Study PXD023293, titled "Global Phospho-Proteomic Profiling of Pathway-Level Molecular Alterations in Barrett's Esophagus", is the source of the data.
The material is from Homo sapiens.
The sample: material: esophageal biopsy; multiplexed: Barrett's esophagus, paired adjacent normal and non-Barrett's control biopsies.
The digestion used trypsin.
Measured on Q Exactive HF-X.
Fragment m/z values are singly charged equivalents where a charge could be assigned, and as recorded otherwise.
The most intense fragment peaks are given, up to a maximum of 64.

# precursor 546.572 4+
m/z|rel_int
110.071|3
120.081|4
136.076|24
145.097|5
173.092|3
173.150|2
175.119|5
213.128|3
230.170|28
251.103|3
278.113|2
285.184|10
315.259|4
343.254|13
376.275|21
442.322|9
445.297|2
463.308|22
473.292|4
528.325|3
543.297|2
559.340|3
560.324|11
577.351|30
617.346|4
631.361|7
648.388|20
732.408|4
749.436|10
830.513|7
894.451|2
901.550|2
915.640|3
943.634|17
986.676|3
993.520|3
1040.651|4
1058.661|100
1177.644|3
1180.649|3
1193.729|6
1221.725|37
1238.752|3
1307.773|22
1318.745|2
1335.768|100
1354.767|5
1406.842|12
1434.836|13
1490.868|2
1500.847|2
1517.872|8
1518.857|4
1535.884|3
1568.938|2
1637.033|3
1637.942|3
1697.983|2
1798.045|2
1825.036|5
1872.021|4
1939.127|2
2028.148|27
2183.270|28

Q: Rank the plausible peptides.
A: (+229.16)-IVSGK(+229.16)DYNVTANSK(+229.16)
How sure: 99%

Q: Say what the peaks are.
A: immonium Y = 136.076, int TA-CO = 145.097, int TA = 173.092, tag ion = 230.170, int YN = 278.113, a1 = 315.259, b1 = 343.254, y1 = 376.275, b2 = 442.322, y2-H2O = 445.297, y2 = 463.308, int K(+229.16)D = 473.292, y3-H2O = 559.340, y3-NH3 = 560.324, y3 = 577.351, int SGK(+229.16)D = 617.346, y4-NH3 = 631.361, y4 = 648.388, y5-NH3 = 732.408, y5 = 749.436, a5 = 915.640, b5 = 943.634, b6-H2O = 1040.651, b6 = 1058.661, a7 = 1193.729, b7 = 1221.725, a8 = 1307.773, b8-NH3 = 1318.745, b8 = 1335.768, a9 = 1406.842, b9 = 1434.836, b10-H2O = 1517.872, b10-NH3 = 1518.857, b10 = 1535.884, parent = 2183.270

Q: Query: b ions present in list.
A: b1, b2, b5, b6, b7, b8, b9 and b10.